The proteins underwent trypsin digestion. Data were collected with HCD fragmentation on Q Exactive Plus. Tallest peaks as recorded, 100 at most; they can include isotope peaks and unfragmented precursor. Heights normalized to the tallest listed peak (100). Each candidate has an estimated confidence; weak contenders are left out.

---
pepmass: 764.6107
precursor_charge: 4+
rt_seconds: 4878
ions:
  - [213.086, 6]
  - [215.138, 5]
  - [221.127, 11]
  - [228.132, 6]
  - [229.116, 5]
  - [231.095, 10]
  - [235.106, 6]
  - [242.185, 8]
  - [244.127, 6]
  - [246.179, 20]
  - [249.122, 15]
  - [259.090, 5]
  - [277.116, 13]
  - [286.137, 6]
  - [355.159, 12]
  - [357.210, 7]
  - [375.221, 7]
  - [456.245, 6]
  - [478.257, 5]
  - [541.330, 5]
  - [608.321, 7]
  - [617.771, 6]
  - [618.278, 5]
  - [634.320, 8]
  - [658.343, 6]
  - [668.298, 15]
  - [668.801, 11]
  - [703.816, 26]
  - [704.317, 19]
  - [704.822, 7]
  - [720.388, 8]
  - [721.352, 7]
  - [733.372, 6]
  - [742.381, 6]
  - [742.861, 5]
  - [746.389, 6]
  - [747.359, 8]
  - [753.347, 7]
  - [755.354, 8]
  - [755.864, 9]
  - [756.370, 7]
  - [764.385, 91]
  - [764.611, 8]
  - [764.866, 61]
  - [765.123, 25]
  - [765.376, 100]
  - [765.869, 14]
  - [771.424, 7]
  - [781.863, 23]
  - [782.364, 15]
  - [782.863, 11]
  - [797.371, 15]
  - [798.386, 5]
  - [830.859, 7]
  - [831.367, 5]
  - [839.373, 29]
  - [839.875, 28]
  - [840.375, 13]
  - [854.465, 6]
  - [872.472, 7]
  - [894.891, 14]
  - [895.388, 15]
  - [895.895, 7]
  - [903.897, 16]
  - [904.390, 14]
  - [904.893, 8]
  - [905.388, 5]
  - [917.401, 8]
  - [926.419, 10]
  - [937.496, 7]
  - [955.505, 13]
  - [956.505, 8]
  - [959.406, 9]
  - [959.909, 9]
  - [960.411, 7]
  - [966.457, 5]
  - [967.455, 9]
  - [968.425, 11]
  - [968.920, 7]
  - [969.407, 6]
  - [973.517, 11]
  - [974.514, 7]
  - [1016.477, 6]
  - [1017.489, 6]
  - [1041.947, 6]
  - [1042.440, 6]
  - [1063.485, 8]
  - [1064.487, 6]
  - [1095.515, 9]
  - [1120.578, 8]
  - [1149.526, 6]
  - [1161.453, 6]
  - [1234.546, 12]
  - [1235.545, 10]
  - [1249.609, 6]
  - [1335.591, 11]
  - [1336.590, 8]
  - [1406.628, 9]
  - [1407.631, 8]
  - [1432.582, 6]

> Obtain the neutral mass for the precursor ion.
Neutral mass = 4 × (m/z − 1.00728) = 3054.414 Da.

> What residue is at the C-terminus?
It is lysine (K).

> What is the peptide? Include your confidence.
IKEGLTETTFEEDGVATGNHEYC[Carbamidomethyl]VEVK
Estimated probability: 0.99

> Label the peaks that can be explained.
y15++ at 839.373, y15++ isotope at 839.875, y12++ at 703.816, y14++ at 781.863, y2 at 246.179, y12++ isotope at 704.317, y16++ at 903.897, y14++ isotope at 782.364, y6 at 797.371, int(TF) at 249.122, y11++ at 668.298, y16-H2O++ isotope at 895.388, y16-H2O++ at 894.891, int(FE) at 277.116, y15++ 2nd isotope at 840.375, b9-H2O at 955.505, y8+++ at 355.159, y10 at 1234.546, y11++ isotope at 668.801, y17++ at 968.425, b9 at 973.517, int(TF-CO) at 221.127, y11 at 1335.591, y14++ 2nd isotope at 782.863, y7 at 926.419, y10 isotope at 1235.545, int(TE) at 231.095, y12 at 1406.628, y17-H2O++ isotope at 959.909, y17-H2O++ at 959.406, b13++ at 747.359, y12 isotope at 1407.631, b10 at 1120.578, b2 at 242.185, y5 at 634.320, y11 isotope at 1336.590, b9-H2O isotope at 956.505, y8 at 1063.485, y13++ at 753.347, b9 isotope at 974.514, y12++ 2nd isotope at 704.822, y3-H2O at 357.210, b7 at 771.424, y15-NH3++ at 830.859, b8 at 872.472, y17++ isotope at 968.920, y17-H2O++ 2nd isotope at 960.411, y16-H2O++ 2nd isotope at 895.895, y3 at 375.221, y18++ at 1041.947, b8-H2O at 854.465, int(GVA) at 228.132, y10++ at 617.771, y8 isotope at 1064.487, y18++ isotope at 1042.440, b11 at 1249.609, int(TE-H2O) at 213.086, b9-H2O++ at 478.257, int(LT) at 215.138, y15-NH3++ isotope at 831.367, int(VE) at 229.116, int(EE) at 259.090, y10++ isotope at 618.278, b5 at 541.330